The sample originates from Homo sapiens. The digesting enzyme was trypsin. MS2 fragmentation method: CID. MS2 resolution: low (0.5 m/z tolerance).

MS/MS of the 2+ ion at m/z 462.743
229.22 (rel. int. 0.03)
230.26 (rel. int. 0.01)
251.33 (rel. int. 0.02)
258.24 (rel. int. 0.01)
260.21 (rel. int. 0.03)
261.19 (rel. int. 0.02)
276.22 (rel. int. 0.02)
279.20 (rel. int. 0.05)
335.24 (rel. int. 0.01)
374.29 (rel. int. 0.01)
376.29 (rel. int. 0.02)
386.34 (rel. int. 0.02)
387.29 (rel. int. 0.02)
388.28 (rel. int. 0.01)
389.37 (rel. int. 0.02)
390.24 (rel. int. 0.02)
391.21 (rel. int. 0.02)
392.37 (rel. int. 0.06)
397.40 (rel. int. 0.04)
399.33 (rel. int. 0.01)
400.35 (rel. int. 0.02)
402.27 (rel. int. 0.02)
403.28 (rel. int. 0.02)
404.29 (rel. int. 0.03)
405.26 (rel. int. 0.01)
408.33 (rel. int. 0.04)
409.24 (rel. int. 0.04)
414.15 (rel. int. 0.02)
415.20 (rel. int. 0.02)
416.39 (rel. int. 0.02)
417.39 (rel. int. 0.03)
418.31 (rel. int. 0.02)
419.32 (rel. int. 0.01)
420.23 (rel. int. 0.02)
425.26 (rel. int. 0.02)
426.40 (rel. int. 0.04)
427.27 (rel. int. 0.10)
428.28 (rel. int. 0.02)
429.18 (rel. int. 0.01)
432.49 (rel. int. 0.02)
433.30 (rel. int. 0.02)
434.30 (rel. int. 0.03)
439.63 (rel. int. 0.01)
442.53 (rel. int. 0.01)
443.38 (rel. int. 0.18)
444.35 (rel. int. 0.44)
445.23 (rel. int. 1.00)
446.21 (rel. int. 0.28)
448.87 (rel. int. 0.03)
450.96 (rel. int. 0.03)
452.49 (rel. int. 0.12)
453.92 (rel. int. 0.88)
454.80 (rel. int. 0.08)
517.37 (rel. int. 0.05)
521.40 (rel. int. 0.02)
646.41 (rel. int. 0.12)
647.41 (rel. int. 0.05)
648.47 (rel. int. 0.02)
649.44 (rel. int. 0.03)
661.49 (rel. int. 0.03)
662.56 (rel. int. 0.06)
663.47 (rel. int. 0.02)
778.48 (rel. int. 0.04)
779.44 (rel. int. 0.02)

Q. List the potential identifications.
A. YDEKNKK - highly likely

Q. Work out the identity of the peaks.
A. {"a2": 251.33, "b2": 279.20, "b3": 408.33, "precursor-H2O++": 453.92, "y4": 517.37, "y5": 646.41, "y5 isotope": 647.41, "b6": 778.48, "b6 isotope": 779.44}